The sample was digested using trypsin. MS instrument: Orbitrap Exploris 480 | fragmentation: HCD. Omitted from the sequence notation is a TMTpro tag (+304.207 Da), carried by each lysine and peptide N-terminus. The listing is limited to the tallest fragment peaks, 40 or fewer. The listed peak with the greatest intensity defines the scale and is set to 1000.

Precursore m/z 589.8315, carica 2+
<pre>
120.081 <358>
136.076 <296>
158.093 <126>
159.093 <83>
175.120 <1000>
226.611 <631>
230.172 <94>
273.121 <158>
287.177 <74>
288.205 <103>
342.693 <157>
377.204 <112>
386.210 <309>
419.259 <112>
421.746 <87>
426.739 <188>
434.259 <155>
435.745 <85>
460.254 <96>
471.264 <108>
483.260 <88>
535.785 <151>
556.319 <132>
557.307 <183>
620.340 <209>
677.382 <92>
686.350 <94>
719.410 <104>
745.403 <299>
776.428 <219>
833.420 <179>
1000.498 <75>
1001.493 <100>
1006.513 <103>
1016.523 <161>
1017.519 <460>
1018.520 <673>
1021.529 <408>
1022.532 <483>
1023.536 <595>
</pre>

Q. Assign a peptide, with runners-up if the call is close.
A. EWVGIDR - 98%

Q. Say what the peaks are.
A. 158.093 is y1-NH3 | 159.093 is W immonium | 175.120 is y1 | 273.121 is y2-NH3 | 386.210 is y3-NH3 | 434.259 is b1 | 460.254 is y4 | 620.340 is b2 | 719.410 is b3 | 745.403 is y6 | 776.428 is b4

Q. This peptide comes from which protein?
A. Ribosomal RNA processing protein 1 homolog A (Rrp1, P56183), residues 106 to 112.

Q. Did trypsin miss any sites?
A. No.

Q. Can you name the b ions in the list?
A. b1, b2, b3 and b4.